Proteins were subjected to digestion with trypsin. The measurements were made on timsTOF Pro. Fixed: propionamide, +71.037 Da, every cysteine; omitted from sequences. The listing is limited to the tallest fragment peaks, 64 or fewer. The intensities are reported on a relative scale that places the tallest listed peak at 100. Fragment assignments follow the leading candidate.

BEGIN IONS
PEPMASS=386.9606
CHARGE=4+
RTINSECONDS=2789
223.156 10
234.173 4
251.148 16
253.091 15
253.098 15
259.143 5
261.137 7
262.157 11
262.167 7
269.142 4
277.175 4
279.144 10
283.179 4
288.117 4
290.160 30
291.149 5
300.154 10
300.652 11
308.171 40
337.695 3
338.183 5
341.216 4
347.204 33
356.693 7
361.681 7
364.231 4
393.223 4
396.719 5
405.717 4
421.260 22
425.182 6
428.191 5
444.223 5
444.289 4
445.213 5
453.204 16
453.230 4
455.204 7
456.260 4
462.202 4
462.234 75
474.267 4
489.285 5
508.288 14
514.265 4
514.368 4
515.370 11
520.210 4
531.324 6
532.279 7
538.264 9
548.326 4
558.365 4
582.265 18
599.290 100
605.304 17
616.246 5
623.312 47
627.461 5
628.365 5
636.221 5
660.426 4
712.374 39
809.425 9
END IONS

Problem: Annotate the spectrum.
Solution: 347.20 (y3); 462.23 (y4); 599.29 (y5); 300.15 (y5^2+); 712.37 (y6); 356.69 (y6^2+); 809.43 (y7); 308.17 (b3); 421.26 (b4); 508.29 (b5); 623.31 (b6); 259.14 (y2-NH3); 444.22 (y4-H2O); 445.21 (y4-NH3); 582.27 (y5-NH3); 291.15 (y5-H2O^2+); 290.16 (b3-H2O); 605.30 (b6-H2O); 223.16 (int(LH-CO)); 251.15 (int(LH)); 253.09 (int(HD)); 288.12 (int(DAT)); 338.18 (int(HLS))

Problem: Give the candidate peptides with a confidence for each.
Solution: GLHLSDIPIHDATR
Assignment confidence: 99%
Other contenders: -

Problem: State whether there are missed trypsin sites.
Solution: It has none.

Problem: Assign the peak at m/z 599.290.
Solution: m/z 599.290 is identified as y5, representing the last 5 residues (HDATR), charge 1+.

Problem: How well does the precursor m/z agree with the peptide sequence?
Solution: theoretical_mz=386.9599; error=+1.7 ppm.

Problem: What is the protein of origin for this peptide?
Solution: Guanylate cyclase soluble subunit alpha-2 (GUCY1A2, P33402), residues 437 to 450.